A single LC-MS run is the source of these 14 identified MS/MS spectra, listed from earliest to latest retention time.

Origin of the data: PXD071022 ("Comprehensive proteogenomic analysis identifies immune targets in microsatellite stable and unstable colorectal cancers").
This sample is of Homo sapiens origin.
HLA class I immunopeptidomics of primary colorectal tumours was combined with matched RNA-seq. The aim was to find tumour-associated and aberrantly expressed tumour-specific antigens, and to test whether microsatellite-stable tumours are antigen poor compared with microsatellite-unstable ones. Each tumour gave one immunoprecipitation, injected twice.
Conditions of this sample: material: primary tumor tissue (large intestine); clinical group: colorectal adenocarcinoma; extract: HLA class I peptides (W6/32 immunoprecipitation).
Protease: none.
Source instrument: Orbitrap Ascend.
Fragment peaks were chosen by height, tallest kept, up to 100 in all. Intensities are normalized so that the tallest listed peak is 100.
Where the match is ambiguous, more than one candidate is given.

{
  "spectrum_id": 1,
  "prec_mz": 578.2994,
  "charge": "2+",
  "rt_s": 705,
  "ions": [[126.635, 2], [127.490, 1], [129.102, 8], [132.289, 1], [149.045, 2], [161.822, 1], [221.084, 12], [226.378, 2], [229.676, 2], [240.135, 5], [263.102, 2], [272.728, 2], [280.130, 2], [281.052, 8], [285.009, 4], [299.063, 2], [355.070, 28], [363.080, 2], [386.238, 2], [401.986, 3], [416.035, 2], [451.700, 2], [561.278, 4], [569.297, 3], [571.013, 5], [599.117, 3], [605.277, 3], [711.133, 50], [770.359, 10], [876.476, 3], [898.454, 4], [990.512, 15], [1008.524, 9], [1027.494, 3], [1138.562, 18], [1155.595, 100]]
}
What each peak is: y2 (280.130), y6 (770.359), y7 (898.454), y8 (1027.494), b3 (386.238), b7 (876.476), b8 (990.512), y2-NH3 (263.102), b2-H2O (240.135), p-H2O++ (569.297), p (1155.595)
Match: KEKPQQHNF (near certain, 99%)
Mods: none
Bonds covered: 5 of 8
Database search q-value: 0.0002
Species: Homo sapiens

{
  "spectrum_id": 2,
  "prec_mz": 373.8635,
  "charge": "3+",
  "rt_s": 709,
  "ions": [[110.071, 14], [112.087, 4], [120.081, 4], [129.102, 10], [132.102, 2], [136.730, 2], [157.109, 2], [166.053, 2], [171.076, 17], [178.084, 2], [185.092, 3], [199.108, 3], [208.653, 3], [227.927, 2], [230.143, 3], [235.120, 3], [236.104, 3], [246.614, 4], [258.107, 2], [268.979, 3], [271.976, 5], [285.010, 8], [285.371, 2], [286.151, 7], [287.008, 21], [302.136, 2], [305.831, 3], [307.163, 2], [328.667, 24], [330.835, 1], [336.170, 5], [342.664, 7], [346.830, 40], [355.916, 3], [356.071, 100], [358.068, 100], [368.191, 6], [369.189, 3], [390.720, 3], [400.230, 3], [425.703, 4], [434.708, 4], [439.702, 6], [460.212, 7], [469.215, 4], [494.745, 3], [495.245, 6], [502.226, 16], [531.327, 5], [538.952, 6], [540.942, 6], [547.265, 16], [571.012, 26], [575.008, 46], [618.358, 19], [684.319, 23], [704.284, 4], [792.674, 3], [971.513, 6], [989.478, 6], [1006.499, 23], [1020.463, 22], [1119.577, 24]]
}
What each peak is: y1 (132.102), y3++ (208.653), y4 (531.327), y5 (618.358), b2 (286.151), b4 (502.226), b6 (704.284), b8++ (494.745), b3-H2O (369.189), p-NH3+++ (368.191), p (1119.577), imm. R-NH3 (112.087)
Match: RETDSDRKL (very likely, 90%)
Mods: none
Bonds covered: 5 of 8
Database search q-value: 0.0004
Species: Homo sapiens

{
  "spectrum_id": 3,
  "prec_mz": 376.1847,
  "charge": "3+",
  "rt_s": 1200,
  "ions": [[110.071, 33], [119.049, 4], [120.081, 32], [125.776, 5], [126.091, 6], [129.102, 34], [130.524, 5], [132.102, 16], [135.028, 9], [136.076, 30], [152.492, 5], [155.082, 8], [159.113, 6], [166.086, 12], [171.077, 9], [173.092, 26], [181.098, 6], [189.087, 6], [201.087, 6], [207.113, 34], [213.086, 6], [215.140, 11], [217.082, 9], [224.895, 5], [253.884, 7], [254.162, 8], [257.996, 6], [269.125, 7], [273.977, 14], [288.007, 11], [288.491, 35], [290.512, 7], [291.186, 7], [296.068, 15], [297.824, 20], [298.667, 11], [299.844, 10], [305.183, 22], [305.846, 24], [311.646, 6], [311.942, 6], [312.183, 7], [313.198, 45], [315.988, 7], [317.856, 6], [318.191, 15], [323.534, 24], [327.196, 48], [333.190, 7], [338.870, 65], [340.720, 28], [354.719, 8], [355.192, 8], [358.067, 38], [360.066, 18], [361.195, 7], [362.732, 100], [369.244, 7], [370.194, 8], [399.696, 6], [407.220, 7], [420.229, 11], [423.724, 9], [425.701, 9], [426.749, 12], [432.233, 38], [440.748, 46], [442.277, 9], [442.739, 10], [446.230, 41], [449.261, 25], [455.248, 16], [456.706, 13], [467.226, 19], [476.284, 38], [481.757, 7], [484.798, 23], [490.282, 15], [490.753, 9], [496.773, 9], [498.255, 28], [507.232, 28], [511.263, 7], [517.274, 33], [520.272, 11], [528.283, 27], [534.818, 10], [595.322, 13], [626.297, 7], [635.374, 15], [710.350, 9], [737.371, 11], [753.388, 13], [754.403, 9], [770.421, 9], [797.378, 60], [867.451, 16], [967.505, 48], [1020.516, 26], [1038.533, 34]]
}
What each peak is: y3 (467.226), y4 (595.322), y5 (710.350), y6 (797.378), y7++ (456.706), y8++ (507.232), b2 (215.140), imm. Y (136.076)
Match: LTDSDKERY (very likely, 90%)
Mods: none
Bonds covered: 6 of 8
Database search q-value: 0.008
Species: Homo sapiens

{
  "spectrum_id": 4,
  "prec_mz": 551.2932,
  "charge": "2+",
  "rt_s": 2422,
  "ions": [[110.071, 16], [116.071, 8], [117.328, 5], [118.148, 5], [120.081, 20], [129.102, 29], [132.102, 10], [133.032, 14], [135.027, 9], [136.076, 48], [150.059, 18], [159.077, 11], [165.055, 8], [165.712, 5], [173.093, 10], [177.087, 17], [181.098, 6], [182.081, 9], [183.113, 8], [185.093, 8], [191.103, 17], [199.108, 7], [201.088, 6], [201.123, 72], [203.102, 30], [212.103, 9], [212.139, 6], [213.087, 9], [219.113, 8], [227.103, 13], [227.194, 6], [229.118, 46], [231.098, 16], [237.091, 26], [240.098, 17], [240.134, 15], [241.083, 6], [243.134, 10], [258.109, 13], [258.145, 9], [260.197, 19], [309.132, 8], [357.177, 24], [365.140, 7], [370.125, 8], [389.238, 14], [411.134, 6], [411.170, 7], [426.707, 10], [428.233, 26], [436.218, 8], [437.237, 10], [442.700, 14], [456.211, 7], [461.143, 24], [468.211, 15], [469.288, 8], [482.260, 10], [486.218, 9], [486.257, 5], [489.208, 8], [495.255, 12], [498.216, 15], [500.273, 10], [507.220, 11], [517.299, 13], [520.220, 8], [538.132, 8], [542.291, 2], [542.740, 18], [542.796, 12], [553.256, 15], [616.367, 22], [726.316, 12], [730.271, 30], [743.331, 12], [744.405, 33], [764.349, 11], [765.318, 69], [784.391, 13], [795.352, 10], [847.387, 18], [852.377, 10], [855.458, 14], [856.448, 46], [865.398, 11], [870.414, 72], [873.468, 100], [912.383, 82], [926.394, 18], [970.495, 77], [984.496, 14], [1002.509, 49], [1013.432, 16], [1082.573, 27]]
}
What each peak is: y1 (132.102), y2 (260.197), y3 (389.238), y4 (517.299), y5 (616.367), y7 (873.468), y7++ (437.237), y8 (1002.509), b2 (229.118), b3 (357.177), b4 (486.218), b8 (970.495), y4-NH3 (500.273), y7-H2O (855.458), y7-NH3 (856.448), y7-H2O++ (428.233), y8-H2O (984.496), b4-H2O (468.211), a2 (201.123), p-H2O++ (542.291)
Match: VEQEVQEKL (near certain, 99%)
Mods: none
Bonds covered: 8 of 8
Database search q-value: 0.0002
Species: Homo sapiens

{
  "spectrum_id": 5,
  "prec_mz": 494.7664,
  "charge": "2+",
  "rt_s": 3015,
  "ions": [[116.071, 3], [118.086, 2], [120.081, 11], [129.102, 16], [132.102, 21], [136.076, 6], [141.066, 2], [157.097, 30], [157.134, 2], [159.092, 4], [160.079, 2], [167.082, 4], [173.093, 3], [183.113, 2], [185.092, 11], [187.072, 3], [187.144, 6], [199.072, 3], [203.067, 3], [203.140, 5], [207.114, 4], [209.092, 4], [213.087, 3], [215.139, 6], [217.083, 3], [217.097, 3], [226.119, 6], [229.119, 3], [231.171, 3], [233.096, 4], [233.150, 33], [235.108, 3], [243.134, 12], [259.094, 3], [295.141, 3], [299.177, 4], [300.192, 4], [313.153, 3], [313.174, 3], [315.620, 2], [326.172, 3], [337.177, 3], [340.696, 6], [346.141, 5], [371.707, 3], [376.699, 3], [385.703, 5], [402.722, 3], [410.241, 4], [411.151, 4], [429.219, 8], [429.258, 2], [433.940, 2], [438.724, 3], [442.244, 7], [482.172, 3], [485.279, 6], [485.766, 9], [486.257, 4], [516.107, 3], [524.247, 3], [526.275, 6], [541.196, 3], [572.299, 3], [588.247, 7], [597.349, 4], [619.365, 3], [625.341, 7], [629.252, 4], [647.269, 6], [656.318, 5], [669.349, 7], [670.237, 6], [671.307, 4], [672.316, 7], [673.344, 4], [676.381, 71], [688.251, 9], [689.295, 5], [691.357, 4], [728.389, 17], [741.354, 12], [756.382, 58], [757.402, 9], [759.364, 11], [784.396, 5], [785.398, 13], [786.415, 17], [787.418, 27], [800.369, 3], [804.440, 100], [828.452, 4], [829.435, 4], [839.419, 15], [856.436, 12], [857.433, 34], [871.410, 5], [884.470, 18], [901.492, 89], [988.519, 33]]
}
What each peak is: y1 (132.102), y2 (233.150), y5 (619.365), y6 (676.381), y7 (804.440), y7++ (402.722), y8 (901.492), b2 (185.092), b3 (313.153), b5 (526.275), b6 (625.341), b6++ (313.174), b7 (756.382), b8 (857.433), b8++ (429.219), y2-H2O (215.139), y7-NH3 (787.418), y8-NH3 (884.470), y8-H2O++ (442.244), b2-H2O (167.082), b3-H2O (295.141), b8-H2O (839.419), a2 (157.097), a6 (597.349), a7 (728.389), a8 (829.435), p-H2O++ (485.766), p-NH3++ (486.257), p (988.519), internal-PQ (226.119), internal-MT (233.096), internal-PQGRVM (669.349)
Match: SPQGRVMTI (near certain, 99%)
Mods: none
Bonds covered: 8 of 8
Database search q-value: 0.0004
Species: Homo sapiens

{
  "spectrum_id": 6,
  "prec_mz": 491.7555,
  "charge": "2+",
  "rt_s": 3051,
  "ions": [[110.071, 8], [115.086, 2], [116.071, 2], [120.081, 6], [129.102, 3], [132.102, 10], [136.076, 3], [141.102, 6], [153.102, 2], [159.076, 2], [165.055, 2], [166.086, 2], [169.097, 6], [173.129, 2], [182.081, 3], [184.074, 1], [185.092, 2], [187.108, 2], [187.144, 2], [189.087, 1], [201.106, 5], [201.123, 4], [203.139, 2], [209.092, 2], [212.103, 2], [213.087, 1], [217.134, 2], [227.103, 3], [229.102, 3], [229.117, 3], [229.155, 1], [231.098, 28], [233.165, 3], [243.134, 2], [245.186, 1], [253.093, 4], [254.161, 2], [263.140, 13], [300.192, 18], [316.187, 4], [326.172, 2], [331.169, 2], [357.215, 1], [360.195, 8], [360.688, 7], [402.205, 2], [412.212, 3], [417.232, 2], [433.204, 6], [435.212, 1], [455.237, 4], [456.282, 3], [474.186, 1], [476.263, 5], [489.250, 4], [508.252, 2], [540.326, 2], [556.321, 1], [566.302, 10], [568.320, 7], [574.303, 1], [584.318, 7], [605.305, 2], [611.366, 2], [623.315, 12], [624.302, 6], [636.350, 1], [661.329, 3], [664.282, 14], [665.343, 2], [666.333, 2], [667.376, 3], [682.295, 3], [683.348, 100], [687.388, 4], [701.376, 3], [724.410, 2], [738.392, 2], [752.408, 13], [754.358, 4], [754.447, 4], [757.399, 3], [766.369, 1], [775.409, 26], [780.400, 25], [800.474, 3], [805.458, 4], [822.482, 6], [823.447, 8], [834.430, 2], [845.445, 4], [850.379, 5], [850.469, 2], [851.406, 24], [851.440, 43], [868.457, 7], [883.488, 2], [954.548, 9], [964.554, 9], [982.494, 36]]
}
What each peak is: y1 (132.102), y2 (263.140), y3 (360.195), y7 (845.445), b2 (253.093), b5 (623.315), b6++ (360.688), b7 (851.406), y5-H2O (584.318), b4-H2O (476.263), b5-H2O (605.305), imm. H (110.071)
Match: HDKIEPML (near certain, 98%)
Mods: none
Bonds covered: 5 of 7
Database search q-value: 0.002
Species: Homo sapiens
Likely interfering peptide: RPNSIDPAL, 2+, precursor 491.77. Ions: y2 (203.139), b2 (254.161), y3 (300.192), b4 (455.237), b5 (568.320), b6 (683.348), b7 (780.400), b8 (851.440)

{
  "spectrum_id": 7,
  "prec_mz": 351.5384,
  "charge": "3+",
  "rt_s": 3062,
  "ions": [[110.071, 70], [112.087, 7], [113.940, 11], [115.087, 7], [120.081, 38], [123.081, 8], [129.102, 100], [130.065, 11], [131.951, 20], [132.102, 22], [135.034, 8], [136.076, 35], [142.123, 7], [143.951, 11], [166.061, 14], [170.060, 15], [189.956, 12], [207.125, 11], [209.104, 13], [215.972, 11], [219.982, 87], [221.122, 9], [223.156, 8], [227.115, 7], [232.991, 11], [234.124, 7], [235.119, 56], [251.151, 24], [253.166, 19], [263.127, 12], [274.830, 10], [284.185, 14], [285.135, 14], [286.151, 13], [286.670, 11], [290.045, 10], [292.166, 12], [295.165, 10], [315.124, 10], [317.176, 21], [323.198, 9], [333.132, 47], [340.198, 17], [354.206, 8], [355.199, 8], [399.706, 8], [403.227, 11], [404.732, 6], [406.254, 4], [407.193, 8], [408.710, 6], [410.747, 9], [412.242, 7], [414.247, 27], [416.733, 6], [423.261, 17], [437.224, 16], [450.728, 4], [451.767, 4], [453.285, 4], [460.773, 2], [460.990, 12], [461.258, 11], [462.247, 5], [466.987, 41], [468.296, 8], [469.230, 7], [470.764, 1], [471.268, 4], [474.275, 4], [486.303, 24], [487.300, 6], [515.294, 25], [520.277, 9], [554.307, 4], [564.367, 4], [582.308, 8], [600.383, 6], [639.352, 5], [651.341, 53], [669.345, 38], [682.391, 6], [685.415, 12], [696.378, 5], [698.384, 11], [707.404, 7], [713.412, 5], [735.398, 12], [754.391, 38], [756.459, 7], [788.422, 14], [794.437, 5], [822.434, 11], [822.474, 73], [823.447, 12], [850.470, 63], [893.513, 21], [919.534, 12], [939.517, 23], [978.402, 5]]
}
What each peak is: y1 (132.102), y3 (340.198), y4 (453.285), b2 (286.151), b3 (414.247), b5 (713.412), b6 (850.470), b7++ (461.258), b4-H2O (582.308), b5-NH3 (696.378), b6-H2O++ (416.733), a5 (685.415), a6 (822.474), imm. H (110.071), imm. R-NH3 (112.087)
Match: REKWIHAL (near certain, 99%)
Mods: none
Bonds covered: 6 of 7
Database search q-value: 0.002
Species: Homo sapiens

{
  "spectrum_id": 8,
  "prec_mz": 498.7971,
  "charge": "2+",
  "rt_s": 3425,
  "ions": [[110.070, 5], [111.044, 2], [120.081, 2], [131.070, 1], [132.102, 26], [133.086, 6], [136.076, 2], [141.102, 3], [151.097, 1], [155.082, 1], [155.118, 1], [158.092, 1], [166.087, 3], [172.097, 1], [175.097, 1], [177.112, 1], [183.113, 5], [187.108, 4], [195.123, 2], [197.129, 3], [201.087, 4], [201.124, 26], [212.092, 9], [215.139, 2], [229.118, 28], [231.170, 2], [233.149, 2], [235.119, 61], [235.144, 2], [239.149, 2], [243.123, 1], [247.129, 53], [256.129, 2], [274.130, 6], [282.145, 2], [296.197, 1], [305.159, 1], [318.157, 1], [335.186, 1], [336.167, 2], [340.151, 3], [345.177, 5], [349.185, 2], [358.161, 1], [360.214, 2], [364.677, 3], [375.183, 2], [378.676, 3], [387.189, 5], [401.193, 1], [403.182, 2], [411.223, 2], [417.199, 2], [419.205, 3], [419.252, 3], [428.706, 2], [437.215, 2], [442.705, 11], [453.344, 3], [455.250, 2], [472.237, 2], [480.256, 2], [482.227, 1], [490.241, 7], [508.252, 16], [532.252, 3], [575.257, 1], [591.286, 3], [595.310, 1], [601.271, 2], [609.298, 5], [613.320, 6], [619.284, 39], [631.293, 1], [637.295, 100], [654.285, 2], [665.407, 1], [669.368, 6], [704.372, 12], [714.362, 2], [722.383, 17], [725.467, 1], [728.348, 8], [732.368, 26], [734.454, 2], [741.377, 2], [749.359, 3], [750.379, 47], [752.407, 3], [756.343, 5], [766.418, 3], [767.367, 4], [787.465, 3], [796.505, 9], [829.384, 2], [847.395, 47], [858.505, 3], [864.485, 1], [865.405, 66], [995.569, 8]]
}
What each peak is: y1 (132.102), y2 (231.170), y6 (725.467), y7 (796.505), b2 (201.087), b6 (669.368), b6++ (335.186), b7 (766.418)
Match: AEALRQPVL (very likely, 90%)
Mods: none
Bonds covered: 5 of 8
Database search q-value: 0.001
Species: Homo sapiens
Likely interfering peptide: HPTTAEIDL, 2+, precursor 498.75. Ions: b2 (235.119), y2 (247.129), b3 (336.167), y3 (360.214), b4 (437.215), b5 (508.252), b6 (637.295), b7 (750.379), b8 (865.405)

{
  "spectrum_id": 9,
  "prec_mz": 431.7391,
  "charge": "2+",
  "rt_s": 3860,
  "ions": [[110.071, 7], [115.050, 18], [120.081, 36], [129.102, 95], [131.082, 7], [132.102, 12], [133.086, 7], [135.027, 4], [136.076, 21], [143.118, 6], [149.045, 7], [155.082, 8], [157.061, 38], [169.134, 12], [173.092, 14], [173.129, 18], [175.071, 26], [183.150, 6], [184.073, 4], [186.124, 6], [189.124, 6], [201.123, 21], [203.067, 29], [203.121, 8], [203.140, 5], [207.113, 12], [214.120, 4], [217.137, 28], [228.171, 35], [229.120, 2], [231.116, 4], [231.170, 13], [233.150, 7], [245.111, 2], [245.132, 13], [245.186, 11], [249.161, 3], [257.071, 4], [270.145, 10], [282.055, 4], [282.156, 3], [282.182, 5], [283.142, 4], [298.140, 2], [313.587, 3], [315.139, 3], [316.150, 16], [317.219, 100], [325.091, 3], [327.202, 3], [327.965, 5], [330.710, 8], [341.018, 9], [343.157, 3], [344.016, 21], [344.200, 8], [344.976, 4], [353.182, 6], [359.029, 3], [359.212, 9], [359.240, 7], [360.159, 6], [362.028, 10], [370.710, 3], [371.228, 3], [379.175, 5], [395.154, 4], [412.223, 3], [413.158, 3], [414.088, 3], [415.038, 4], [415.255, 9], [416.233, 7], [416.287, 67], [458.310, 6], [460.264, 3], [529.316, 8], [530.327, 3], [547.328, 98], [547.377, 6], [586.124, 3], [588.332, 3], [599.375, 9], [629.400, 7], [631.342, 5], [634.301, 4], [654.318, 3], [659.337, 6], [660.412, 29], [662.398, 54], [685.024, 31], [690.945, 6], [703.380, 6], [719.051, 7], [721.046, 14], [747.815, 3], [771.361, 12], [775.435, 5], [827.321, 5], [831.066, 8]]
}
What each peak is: y1 (132.102), y2 (189.124), y3 (317.219), y4 (416.287), y5 (547.328), y6 (660.412), y6++ (330.710), y7 (775.435), b2 (203.067), b3 (316.150), b3-H2O (298.140), a2 (175.071), internal-IMV (344.200), internal-MVK (359.212), internal-DIM (360.159), internal-MVKG (416.233)
Match: SDIMVKGL (near certain, 99%)
Mods: none
Bonds covered: 7 of 7
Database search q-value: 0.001
Species: Homo sapiens

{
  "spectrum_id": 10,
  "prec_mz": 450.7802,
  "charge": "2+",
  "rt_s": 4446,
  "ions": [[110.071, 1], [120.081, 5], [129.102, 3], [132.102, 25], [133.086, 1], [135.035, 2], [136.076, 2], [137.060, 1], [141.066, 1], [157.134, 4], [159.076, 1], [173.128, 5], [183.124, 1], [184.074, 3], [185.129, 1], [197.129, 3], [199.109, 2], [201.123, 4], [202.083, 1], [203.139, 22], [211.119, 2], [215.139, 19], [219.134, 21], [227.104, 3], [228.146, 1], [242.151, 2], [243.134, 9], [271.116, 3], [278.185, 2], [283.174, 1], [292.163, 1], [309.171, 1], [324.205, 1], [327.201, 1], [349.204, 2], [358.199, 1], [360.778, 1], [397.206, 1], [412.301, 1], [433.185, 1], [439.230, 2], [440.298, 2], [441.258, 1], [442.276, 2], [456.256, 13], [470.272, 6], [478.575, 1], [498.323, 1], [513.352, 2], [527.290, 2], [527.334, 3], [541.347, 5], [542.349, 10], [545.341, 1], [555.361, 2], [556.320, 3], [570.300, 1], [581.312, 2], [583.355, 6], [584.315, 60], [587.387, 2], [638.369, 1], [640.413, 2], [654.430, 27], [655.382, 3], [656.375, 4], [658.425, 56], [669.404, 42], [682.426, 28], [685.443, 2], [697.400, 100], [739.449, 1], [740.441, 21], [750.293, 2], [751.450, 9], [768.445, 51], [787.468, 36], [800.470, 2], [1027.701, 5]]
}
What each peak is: y1 (132.102), y2 (219.134), y5 (587.387), y6 (658.425), y7 (787.468), b2 (243.134), b4 (470.272), b5 (583.355), b6 (682.426), y2-H2O (201.123), y6-H2O (640.413), b5-H2O++ (283.174), b7-H2O (751.450), a2 (215.139), a4 (442.276), a5 (555.361), a6 (654.430), internal-ARLV (440.298)
Match: LEARLVSL (near certain, 99%)
Mods: none
Bonds covered: 7 of 7
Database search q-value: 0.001
Species: Homo sapiens
Likely interfering peptide: RALDAGLAL, 2+, precursor 450.27. Ions: y2 (203.139), b2 (228.146), b4 (456.256), b5 (527.290), b6 (584.315), b7 (697.400)

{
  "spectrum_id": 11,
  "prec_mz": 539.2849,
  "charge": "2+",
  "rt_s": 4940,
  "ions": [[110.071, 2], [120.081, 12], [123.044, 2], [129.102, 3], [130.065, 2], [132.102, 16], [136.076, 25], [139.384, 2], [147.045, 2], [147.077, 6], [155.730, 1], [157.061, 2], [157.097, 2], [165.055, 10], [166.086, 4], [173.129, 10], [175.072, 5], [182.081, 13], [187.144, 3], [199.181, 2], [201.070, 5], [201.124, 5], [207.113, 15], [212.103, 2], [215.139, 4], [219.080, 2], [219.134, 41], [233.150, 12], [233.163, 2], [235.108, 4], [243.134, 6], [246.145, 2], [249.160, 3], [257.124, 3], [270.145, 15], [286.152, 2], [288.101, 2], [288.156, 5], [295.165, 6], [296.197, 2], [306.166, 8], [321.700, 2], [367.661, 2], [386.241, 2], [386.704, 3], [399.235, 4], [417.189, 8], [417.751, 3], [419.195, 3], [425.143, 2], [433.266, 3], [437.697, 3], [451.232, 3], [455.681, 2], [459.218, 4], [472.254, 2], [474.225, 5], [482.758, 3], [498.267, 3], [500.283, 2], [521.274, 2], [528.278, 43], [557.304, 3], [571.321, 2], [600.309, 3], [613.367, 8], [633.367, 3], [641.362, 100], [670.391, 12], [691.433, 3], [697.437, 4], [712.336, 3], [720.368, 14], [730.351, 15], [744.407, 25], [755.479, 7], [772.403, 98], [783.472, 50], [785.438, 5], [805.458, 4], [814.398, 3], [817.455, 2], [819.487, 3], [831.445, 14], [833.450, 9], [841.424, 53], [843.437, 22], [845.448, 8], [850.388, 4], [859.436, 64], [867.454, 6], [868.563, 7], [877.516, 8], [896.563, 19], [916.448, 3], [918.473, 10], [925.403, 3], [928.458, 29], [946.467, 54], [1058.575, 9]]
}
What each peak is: y1 (132.102), y2 (219.134), y3 (306.166), b2 (286.152), b3 (399.235), b4 (528.278), b5 (641.362), b6 (772.403), b6++ (386.704), b7 (859.436), b8 (946.467), y2-H2O (201.124), y3-H2O (288.156), y4-H2O (419.195), b7-H2O (841.424), b8-H2O (928.458), a4 (500.283), a5 (613.367), a6 (744.407), a7 (831.445), a8 (918.473), internal-SS-CO (147.077), internal-SS-H2O (157.061), internal-SS (175.072), internal-MS-H2O (201.070), internal-EI-CO (215.139), internal-MS (219.080), internal-EI (243.134)
Match: REIEIMSSL (near certain, 99%)
Mods: none
Bonds covered: 7 of 8
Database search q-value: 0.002

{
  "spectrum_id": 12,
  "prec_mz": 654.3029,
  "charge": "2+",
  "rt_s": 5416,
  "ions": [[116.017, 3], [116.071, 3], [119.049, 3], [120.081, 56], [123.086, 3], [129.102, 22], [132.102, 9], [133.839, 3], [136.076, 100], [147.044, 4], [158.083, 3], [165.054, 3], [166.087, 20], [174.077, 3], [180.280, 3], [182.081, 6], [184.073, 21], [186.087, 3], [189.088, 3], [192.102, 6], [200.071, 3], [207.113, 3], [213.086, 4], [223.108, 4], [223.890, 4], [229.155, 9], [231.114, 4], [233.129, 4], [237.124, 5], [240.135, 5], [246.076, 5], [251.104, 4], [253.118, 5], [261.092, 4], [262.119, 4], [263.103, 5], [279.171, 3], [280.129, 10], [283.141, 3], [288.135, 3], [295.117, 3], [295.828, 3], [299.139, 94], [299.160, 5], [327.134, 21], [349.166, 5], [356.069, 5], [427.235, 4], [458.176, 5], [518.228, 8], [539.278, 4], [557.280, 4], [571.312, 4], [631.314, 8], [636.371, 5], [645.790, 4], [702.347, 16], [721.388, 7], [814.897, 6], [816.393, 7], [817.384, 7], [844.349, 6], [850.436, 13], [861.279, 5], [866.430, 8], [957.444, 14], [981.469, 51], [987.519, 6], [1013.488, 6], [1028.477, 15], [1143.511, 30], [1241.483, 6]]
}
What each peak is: y1 (166.087), y2 (280.129), y6 (721.388), y7 (850.436), y8 (981.469), b2 (327.134), b3 (458.176), b6 (844.349), b7 (957.444), b8 (1028.477), y2-H2O (262.119), y2-NH3 (263.103), a2 (299.139), p-NH3++ (645.790), internal-AN (186.087), internal-ME (261.092), internal-MEKE (518.228), imm. F (120.081), imm. Y (136.076)
Match: YYMEKELANF (near certain, 99%)
Mods: none
Bonds covered: 7 of 9
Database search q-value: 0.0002
Species: Homo sapiens

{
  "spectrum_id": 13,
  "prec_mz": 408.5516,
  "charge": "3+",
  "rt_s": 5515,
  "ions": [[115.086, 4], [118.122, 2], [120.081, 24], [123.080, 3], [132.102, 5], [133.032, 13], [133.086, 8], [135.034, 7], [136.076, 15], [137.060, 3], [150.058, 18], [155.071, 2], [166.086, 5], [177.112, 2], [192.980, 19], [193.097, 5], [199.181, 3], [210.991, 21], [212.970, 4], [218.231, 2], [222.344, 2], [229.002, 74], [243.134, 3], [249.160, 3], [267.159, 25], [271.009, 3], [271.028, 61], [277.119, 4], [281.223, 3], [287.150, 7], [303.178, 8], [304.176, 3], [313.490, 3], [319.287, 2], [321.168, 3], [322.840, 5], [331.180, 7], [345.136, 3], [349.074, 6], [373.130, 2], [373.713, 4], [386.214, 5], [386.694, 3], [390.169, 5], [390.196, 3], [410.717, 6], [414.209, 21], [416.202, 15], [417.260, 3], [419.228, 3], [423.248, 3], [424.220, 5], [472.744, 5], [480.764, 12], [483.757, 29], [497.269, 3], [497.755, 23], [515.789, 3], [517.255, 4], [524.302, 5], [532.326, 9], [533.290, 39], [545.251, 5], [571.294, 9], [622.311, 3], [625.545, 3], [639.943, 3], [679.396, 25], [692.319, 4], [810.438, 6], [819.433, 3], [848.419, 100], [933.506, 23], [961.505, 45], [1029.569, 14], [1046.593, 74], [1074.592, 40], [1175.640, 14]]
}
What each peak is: y1 (150.058), y4 (532.326), y5 (679.396), y6 (810.438), b3 (414.209), b4 (545.251), b5 (692.319), b6 (848.419), b7 (961.505), b8 (1074.592), b6-NH3++ (416.202), b7-NH3++ (472.744), a3 (386.214), a4 (517.255), a7 (933.506), a8 (1046.593), internal-FRL (417.260), imm. F (120.081)
Match: REQMFRLLM (near certain, 99%)
Mods: none
Bonds covered: 6 of 8
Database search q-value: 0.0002
Species: Homo sapiens

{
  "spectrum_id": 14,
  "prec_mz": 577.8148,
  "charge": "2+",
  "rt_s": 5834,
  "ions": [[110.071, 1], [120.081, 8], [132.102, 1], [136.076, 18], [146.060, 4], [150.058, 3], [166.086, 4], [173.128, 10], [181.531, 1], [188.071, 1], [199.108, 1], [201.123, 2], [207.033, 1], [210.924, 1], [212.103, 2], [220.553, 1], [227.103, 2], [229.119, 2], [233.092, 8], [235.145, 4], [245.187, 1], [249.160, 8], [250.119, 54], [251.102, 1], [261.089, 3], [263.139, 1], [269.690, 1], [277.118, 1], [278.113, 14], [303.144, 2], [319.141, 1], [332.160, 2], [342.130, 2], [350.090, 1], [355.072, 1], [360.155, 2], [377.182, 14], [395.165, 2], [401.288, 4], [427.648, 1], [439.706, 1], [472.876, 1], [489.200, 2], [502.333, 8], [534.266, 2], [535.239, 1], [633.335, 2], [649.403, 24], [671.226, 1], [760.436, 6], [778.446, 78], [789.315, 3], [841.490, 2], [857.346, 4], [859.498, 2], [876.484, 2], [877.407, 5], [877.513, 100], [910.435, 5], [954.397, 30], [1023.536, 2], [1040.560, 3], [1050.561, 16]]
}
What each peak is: y1 (132.102), y2 (245.187), y3 (401.288), y4 (502.333), y5 (649.403), y6 (778.446), y7 (877.513), b2 (278.113), b3 (377.182), b7 (910.435), b8 (1023.536), y6-H2O (760.436), y7-H2O (859.498), b2-NH3 (261.089), b3-NH3 (360.155), b4-NH3 (489.200), a2 (250.119), internal-VE-CO (201.123), internal-VE (229.119), internal-YV-CO (235.145), internal-YV (263.139), internal-EF (277.118), internal-EFTR (534.266), imm. F (120.081), imm. Y (136.076)
Match: NYVEFTRIL (near certain, 99%)
Mods: none
Bonds covered: 7 of 8
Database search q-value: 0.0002
Species: Homo sapiens